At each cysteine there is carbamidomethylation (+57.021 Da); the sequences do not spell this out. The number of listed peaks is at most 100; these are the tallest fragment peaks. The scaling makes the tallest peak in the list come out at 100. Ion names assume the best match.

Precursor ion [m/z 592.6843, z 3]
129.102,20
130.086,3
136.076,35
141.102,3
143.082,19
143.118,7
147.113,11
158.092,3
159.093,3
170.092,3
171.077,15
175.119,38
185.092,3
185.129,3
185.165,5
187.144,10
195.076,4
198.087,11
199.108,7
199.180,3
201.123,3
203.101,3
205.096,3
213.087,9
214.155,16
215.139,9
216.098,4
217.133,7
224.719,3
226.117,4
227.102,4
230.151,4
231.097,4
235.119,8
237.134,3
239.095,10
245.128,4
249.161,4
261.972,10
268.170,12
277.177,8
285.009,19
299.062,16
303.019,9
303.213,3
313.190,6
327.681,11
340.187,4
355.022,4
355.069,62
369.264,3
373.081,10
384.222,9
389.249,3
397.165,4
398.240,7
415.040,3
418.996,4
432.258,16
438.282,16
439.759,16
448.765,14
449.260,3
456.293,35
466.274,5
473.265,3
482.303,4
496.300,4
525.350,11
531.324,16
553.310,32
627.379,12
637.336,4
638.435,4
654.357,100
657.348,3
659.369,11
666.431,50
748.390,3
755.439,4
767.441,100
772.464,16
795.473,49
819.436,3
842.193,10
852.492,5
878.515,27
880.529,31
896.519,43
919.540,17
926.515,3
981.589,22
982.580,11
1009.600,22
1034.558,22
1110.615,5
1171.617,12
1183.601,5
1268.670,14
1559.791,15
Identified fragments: 175.119 (y1 +R), 303.213 (y2 +K), 466.274 (y3 +Y), 553.310 (y4 +S), 654.357 (y5 +T), 327.681 (y5^2+), 767.441 (y6 +L), 384.222 (y6^2+), 880.529 (y7 +L), 1110.615 (y9 +ET), 369.264 (b3 +RVI), 456.293 (b4 +S), 277.177 (b5^2+ +P), 666.431 (b6 +L), 795.473 (b7 +E), 398.240 (b7^2+), 896.519 (b8 +T), 448.765 (b8^2+), 1009.600 (b9 +L), 158.092 (y1-17), 637.336 (y5-17), 432.258 (y7-17^2+), 438.282 (b4-18), 268.170 (b5-18^2+), 878.515 (b8-18), 439.759 (b8-18^2+), 496.300 (b9-18^2+), 638.435 (a6), 185.092 (int(SP)), 187.144 (int(TL-28)), 201.123 (int(IS)), 203.101 (int(ET-28)), 213.087 (int(ET-18)), 215.139 (int(TL)), 231.097 (int(ET)), 340.187 (int(PLE)), 136.076 (immonium Y)
ID: RVISPLETLLTSYKR
How sure: 99%
Lower-ranked matches: none
Elemental formula: C80H138N22O23
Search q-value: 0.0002
Observed mass: 1775.031 Da
Order not shown by the fragments: R1-I3

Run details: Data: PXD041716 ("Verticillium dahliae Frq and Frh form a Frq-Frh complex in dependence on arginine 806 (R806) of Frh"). Organism of origin: Verticillium dahliae JR2. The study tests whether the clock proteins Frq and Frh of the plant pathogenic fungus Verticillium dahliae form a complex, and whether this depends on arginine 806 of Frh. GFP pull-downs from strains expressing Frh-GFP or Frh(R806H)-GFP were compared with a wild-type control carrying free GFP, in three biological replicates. The sample: strain: JR2; material: mycelium; medium: simulated xylem medium; time: 2 days; extract: GFP pull-down eluate. Digestion was done with trypsin. Mass spectrometer: Q Exactive HF. Peaks come from MaxQuant's processed lists, in which most multiply charged fragments are given as 1+.